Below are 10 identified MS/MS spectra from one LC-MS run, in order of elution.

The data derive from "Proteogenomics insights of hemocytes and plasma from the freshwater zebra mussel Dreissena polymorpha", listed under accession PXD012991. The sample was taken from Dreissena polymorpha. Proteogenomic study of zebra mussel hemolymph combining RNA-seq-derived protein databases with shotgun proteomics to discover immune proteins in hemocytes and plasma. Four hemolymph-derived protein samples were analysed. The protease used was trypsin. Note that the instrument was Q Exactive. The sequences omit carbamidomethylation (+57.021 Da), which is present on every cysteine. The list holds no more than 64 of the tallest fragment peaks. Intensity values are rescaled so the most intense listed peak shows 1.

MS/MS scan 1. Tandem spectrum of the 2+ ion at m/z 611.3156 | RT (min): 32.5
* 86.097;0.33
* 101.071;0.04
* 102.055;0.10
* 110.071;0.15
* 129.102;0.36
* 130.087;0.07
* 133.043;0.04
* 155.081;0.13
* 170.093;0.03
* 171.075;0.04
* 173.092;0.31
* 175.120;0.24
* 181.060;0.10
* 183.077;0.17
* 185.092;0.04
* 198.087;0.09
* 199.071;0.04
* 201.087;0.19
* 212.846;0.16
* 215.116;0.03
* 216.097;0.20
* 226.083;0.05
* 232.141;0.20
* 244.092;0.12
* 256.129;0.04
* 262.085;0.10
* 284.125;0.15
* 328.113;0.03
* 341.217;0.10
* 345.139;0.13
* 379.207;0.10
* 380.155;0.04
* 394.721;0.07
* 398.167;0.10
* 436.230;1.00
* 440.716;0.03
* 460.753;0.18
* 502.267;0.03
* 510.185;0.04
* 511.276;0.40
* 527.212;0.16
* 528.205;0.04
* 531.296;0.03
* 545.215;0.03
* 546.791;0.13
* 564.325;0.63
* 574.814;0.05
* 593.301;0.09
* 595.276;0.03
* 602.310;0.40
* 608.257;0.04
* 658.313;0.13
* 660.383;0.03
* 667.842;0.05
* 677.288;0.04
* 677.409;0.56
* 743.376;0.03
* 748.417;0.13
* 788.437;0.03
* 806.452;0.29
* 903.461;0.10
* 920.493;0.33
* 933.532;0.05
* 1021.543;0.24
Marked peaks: y1 175.120 | y2 232.141 | y3 379.207 | y4 436.230 | y5 564.325 | y6 677.409 | y7 806.452 | y8 920.493 | y8^2 460.753 | y9 1021.543 | y9^2 511.276 | y10^2 546.791 | b2 201.087 | b5 545.215 | y2-NH3 215.116 | y6-NH3 660.383 | y7-H2O 788.437 | y7-H2O^2 394.721 | y8-NH3 903.461 | y9-H2O^2 502.267 | b2-H2O 183.077 | b3-H2O 284.125 | b4-H2O 398.167 | b5-H2O 527.212 | a1 102.055 | a2 173.092 | precursor-H2O^2 602.310 | internal TN-H2O 198.087 | internal TN 216.097 | internal NE-H2O 226.083 | internal NE 244.092 | internal TNE 345.139 | L/I immonium 86.097
Peptide: EATNELKGFGR, very high
Share of listed intensity explained: 76%

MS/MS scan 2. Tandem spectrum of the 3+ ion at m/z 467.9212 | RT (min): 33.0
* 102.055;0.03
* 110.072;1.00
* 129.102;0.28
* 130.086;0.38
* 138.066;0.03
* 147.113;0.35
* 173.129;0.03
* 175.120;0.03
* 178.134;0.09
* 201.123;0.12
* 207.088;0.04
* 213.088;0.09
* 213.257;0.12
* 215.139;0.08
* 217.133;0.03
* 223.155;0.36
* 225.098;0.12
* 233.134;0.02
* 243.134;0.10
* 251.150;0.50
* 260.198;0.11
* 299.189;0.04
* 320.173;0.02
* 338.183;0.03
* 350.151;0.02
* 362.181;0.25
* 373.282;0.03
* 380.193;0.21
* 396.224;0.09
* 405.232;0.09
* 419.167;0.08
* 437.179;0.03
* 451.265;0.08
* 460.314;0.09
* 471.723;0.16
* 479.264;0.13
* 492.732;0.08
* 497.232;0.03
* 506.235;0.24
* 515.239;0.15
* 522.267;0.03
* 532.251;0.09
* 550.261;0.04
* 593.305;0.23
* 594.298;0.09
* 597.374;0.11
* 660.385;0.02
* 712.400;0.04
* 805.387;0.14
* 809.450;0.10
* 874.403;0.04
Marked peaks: y1 147.113 | y2 260.198 | y3 373.282 | y4 460.314 | y5 597.374 | y5^2 299.189 | y6 712.400 | y7 809.450 | y7^2 405.232 | b2 251.150 | b3 380.193 | b4 479.264 | b5 593.305 | b7 805.387 | b8^2 471.723 | b9^2 515.239 | y1-H2O 129.102 | y1-NH3 130.086 | y7-H2O^2 396.224 | b3-H2O 362.181 | b9-H2O^2 506.235 | a2 223.155 | a4 451.265 | internal SI-CO 173.129 | internal SI 201.123 | internal HS-H2O 207.088 | internal PD 213.088 | internal LE-CO 215.139 | internal HS 225.098 | internal LE 243.134 | internal HSI-H2O 320.173 | internal HSI 338.183 | internal PDHS 437.179 | internal PDHSI 550.261 | E immonium 102.055 | H immonium 110.072
Peptide: HLEVNPDHSIIK, very high
Share of listed intensity explained: 88%

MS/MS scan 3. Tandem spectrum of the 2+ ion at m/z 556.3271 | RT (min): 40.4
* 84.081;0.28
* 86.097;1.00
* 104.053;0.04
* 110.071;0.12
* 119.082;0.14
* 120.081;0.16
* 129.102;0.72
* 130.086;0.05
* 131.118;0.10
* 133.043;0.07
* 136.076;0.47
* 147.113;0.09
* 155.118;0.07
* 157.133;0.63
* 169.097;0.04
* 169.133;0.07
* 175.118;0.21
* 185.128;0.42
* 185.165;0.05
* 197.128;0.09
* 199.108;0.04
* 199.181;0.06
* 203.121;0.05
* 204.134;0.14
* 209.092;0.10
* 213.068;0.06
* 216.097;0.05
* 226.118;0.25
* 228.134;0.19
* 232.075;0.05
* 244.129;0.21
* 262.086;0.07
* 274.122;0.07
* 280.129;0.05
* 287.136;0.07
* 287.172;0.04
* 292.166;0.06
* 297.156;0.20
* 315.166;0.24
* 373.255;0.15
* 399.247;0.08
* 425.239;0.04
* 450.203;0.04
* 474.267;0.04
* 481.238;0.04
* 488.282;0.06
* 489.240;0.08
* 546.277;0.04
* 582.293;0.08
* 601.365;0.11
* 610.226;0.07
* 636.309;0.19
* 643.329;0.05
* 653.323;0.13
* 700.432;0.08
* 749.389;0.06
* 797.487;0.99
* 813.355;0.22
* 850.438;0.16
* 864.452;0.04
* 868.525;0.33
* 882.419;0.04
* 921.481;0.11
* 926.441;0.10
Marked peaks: y1 175.118 | y3 373.255 | y4 488.282 | y5 601.365 | y6 700.432 | y7 797.487 | y7^2 399.247 | y8 868.525 | b2 244.129 | b3 315.166 | b2-H2O 226.118 | b3-H2O 297.156 | a3 287.172 | internal PVID 425.239 | K-NH3 immonium 84.081 | L/I immonium 86.097
Peptide: DKAPVIDVVR, very high
Share of listed intensity explained: 42%
Likely interfering peptide: ALLCATNYKG, charge 2, m/z 555.78; its peaks: b2 185.128 | y2 204.134 | y4 481.238 | y6 653.323 | y7 813.355 | y8 926.441

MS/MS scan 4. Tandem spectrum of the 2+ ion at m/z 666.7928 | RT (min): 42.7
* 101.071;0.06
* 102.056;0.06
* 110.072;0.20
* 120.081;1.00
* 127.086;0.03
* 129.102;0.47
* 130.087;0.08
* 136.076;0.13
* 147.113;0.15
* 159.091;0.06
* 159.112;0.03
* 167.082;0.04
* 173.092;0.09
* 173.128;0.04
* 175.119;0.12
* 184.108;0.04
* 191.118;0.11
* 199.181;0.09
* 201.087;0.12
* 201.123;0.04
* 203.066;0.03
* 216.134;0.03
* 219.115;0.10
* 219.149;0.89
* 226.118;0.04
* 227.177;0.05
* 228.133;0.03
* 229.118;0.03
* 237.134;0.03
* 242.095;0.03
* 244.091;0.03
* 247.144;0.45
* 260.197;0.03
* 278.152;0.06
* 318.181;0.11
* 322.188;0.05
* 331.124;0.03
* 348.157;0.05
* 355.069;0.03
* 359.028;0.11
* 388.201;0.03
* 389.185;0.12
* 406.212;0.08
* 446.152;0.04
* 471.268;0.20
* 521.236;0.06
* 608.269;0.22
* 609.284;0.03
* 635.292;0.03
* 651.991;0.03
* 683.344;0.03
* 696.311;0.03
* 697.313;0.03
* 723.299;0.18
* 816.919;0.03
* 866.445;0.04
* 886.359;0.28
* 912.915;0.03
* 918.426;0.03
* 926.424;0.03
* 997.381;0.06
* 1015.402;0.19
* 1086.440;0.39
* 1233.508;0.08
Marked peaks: y1 147.113 | y2 278.152 | y3 406.212 | y4 521.236 | y5 608.269 | y6 723.299 | y7 886.359 | y8 1015.402 | y9 1086.440 | y10 1233.508 | b2 247.144 | b3 318.181 | y1-H2O 129.102 | y1-NH3 130.087 | y3-H2O 388.201 | y3-NH3 389.185 | a2 219.149 | internal AE-CO 173.092 | internal FA-CO 191.118 | internal AE 201.087 | internal DS 203.066 | internal FA 219.115 | internal DQ 244.091 | internal SDQ 331.124 | internal FAE 348.157 | internal DSDQ 446.152 | Q immonium 101.071 | E immonium 102.056 | F immonium 120.081 | Y immonium 136.076
Peptide: VFAEYDSDQMK, very high
Share of listed intensity explained: 77%

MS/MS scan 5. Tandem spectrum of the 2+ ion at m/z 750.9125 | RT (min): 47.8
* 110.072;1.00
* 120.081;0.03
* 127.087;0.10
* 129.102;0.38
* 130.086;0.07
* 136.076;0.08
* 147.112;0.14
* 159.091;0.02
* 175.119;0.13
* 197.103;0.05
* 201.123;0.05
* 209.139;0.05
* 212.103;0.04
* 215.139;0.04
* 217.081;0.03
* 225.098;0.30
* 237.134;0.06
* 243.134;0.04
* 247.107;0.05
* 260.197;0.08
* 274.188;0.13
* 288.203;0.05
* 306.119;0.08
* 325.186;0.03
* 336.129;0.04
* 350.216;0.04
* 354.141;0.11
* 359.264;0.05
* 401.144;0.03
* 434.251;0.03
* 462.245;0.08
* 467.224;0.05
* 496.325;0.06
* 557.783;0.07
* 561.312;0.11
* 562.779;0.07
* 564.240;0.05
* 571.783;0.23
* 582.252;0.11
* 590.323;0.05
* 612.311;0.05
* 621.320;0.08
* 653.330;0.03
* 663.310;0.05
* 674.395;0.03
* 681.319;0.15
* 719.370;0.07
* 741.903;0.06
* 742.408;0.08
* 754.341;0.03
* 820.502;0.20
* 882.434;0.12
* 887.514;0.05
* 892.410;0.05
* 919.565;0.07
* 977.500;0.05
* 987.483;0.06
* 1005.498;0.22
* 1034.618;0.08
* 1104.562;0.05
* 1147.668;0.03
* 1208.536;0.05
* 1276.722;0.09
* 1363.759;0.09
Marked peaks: y1 147.112 | y2 260.197 | y3 359.264 | y4 496.325 | y7 820.502 | y8 919.565 | y10 1147.668 | y11 1276.722 | y12 1363.759 | b2 225.098 | b3 354.141 | b4 467.224 | b5 582.252 | b6 681.319 | b8 892.410 | b9 1005.498 | b10^2 571.783 | b11^2 621.320 | y1-H2O 129.102 | y1-NH3 130.086 | b3-H2O 336.129 | b5-H2O 564.240 | b6-H2O 663.310 | b9-H2O 987.483 | b10-H2O^2 562.779 | b11-H2O^2 612.311 | a2 197.103 | a9 977.500 | precursor-H2O^2 741.903 | internal HV-CO 209.139 | internal PN 212.103 | internal EI-CO 215.139 | internal SE 217.081 | internal HV 237.134 | internal EI 243.134 | internal PNL 325.186 | internal LHV 350.216 | internal PNLH 462.245 | internal PNLHV 561.312 | internal PNLHVI 674.395 | H immonium 110.072 | precursor-H2O^2 isotope 742.408
Peptide: HSEIDVPNLHVIK, very high
Share of listed intensity explained: 78%

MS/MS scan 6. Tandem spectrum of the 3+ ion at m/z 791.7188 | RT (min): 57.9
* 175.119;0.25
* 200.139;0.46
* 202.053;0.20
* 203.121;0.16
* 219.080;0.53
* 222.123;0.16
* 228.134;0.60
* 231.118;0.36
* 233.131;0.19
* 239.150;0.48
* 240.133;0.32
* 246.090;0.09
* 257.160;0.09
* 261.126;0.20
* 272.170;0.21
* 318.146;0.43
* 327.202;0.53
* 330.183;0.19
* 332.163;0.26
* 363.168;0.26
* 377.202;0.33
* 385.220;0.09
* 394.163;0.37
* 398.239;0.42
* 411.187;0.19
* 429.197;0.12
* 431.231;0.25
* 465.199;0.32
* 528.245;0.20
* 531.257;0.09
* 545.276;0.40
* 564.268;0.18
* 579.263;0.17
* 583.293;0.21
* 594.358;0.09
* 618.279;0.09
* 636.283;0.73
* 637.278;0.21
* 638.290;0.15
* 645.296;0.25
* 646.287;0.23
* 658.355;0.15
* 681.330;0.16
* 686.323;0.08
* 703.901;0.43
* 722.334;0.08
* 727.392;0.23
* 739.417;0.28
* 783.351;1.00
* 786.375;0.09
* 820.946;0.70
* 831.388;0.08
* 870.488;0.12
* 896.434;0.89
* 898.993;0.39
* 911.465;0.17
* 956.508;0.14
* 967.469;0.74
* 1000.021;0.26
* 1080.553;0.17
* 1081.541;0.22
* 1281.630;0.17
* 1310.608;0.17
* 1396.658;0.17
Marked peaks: y3 377.202 | y5 579.263 | y6 636.283 | y7 783.351 | y8 896.434 | y9 967.469 | y10 1080.553 | y12 1281.630 | y13 1396.658 | b2 257.160 | b3 385.220 | b5^2 332.163 | y6-H2O 618.279 | b2-H2O 239.150 | b2-NH3 240.133 | b4-NH3 531.257 | b5-H2O 645.296 | b5-NH3 646.287 | b10-H2O^2 638.290
Peptide: QKQYDWKDSNLALFGSDTEK, very high
Share of listed intensity explained: 36%

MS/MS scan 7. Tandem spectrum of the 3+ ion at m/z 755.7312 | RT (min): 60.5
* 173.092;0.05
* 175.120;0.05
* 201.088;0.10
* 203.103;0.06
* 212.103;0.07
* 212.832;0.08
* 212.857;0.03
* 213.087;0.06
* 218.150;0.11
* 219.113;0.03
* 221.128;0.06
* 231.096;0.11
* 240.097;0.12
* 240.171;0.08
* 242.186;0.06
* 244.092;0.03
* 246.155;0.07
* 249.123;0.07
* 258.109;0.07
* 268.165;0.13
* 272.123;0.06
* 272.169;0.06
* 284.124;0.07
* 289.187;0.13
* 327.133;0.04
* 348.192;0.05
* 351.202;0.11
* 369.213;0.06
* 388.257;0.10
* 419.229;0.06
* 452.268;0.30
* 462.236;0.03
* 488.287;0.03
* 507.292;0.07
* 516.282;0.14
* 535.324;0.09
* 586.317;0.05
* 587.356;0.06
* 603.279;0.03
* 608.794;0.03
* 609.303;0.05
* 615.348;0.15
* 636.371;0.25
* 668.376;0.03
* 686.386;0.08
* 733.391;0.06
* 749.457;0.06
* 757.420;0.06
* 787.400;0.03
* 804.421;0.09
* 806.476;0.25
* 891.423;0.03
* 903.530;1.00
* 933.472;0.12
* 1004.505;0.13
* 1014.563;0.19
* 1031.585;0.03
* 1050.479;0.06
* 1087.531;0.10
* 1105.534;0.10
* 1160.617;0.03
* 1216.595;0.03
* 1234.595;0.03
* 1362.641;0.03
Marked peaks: y2 218.150 | y3 289.187 | y4 388.257 | y5 535.324 | y5^2 268.165 | y6 636.371 | y7 749.457 | y8 806.476 | y9 903.530 | y9^2 452.268 | y10 1031.585 | y11 1160.617 | b2 242.186 | b5 586.317 | b6 733.391 | b7 804.421 | b8 933.472 | b9 1004.505 | b10 1105.534 | b11 1234.595 | b12 1362.641 | y10-NH3 1014.563 | y10-H2O^2 507.292 | b7-NH3 787.400 | b10-H2O 1087.531 | b11-H2O 1216.595 | b11-H2O^2 608.794 | internal AT 173.092 | internal AE 201.088 | internal TE-CO 203.103 | internal TE-H2O 213.087 | internal FA 219.113 | internal TF-CO 221.128 | internal TE 231.096 | internal EQ-H2O 240.097 | internal DQ 244.092 | internal TF 249.123 | internal EQ 258.109 | internal AEA 272.123 | internal TFV 348.192 | internal PGIT 369.213 | internal GITF 419.229 | internal PGITF 516.282 | internal PGITFV 615.348
Peptide: IKDQTFAEATEQPGITFVAAK, very high
Share of listed intensity explained: 81%

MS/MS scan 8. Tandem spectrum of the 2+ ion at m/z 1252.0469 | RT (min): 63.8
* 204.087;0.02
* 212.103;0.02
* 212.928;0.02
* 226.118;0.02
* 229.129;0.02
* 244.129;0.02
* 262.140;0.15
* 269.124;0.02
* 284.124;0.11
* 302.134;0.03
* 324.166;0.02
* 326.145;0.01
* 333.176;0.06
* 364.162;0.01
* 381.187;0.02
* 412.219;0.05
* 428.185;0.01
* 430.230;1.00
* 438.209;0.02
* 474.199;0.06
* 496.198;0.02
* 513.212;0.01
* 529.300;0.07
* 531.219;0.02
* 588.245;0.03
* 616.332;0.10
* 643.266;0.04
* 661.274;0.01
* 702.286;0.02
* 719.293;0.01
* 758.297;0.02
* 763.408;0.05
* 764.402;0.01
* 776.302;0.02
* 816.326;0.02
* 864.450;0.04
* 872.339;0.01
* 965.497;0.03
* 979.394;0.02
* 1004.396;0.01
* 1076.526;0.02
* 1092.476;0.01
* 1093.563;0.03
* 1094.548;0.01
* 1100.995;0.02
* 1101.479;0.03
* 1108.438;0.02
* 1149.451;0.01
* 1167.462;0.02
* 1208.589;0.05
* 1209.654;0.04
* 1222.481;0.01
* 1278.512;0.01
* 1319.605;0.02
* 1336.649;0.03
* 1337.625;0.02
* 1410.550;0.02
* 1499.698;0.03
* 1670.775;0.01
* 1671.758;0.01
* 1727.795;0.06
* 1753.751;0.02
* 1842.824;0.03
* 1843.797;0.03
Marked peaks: y2 262.140 | y3 333.176 | y4 430.230 | y5 529.300 | y6 616.332 | y7 763.408 | y8 864.450 | y9 965.497 | y10 1093.563 | y11 1208.589 | y12 1336.649 | y13 1499.698 | y15 1670.775 | y16 1727.795 | y17 1842.824 | y21^2 1100.995 | b8 661.274 | b9 776.302 | b12 1004.396 | b13 1167.462 | b15 1410.550 | y2-H2O 244.129 | y4-H2O 412.219 | y10-NH3 1076.526 | y12-NH3 1319.605 | y21-NH3^2 1092.476 | b7-H2O 496.198 | b8-H2O 643.266 | b9-H2O 758.297 | b11-H2O 872.339 | b13-H2O 1149.451 | internal GGP 212.103 | internal GGPG 269.124 | internal PAD 284.124 | internal PGGFD 474.199 | internal PGGFDG 531.219
Peptide: GMGGPGGFDGGNYQDQTTFSVPADK, very high
Share of listed intensity explained: 81%

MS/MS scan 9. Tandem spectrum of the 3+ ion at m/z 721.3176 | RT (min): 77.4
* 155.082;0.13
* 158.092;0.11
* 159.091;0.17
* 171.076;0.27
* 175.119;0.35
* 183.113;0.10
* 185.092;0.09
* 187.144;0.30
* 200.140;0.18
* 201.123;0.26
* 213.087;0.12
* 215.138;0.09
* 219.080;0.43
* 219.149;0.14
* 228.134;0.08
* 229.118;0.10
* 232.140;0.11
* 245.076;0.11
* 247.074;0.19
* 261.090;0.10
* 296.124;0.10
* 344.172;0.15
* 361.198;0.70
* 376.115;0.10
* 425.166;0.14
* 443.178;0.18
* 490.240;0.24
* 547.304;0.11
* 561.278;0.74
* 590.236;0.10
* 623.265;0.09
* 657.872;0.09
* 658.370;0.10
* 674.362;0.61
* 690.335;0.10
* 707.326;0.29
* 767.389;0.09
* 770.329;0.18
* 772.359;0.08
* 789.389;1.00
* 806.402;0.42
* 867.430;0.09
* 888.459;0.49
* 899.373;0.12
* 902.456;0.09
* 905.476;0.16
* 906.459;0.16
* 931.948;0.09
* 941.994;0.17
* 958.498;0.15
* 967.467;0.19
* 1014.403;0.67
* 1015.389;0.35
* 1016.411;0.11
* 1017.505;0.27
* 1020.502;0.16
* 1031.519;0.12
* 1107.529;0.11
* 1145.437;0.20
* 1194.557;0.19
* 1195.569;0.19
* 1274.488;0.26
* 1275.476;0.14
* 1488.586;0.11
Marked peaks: y1 175.119 | y2 361.198 | y3 490.240 | y4 561.278 | y5 674.362 | y6 789.389 | y7 888.459 | y8 1017.505 | b5 623.265 | b6 770.329 | b7 899.373 | b8 1014.403 | b9 1145.437 | b10 1274.488 | b12 1488.586 | y1-NH3 158.092 | y2-NH3 344.172 | y6-NH3 772.359 | internal EV-CO 201.123 | internal DM-CO 219.080 | internal EV 229.118 | internal DE 245.076 | internal DM 247.074 | internal ME 261.090 | internal EDM 376.115 | W immonium 159.091
Peptide: KYDESFEDMEVDIAEWR, very high
Share of listed intensity explained: 57%

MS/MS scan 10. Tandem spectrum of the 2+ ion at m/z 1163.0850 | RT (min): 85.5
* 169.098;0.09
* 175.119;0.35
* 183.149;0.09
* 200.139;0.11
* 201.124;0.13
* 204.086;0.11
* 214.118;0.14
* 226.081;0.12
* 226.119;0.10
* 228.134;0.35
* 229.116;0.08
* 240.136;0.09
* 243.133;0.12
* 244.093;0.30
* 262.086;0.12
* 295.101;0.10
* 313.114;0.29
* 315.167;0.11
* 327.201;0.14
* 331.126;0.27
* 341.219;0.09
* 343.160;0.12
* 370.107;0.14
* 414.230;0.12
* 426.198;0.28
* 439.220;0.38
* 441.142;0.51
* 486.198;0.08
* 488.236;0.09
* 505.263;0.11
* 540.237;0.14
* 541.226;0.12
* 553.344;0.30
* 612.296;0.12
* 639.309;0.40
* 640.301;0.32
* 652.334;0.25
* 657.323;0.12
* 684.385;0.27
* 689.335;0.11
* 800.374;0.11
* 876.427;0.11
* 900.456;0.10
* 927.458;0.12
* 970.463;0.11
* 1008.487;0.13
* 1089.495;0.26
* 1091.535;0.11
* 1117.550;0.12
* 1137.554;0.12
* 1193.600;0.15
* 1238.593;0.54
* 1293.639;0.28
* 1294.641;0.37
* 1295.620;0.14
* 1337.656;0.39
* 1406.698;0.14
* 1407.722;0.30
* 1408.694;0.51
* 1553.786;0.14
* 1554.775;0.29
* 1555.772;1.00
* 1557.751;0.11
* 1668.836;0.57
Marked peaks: y3 439.220 | y5 652.334 | y8 1008.487 | y9 1137.554 | y10 1238.593 | y11 1337.656 | y12 1408.694 | y13 1555.772 | y14 1668.836 | b2 244.093 | b3 331.126 | b6 657.323 | b2-H2O 226.081 | b3-H2O 313.114 | b4-H2O 426.198 | b5-H2O 540.237 | b5-NH3 541.226 | b6-H2O 639.309 | b6-NH3 640.301 | b8-NH3 900.456 | internal IN-CO 200.139 | internal SI 201.124 | internal NV 214.118 | internal IN 228.134 | internal NSI 315.167 | internal INV 327.201
Peptide: ENSINVIFAVTEDQLNVYEK, very high
Share of listed intensity explained: 54%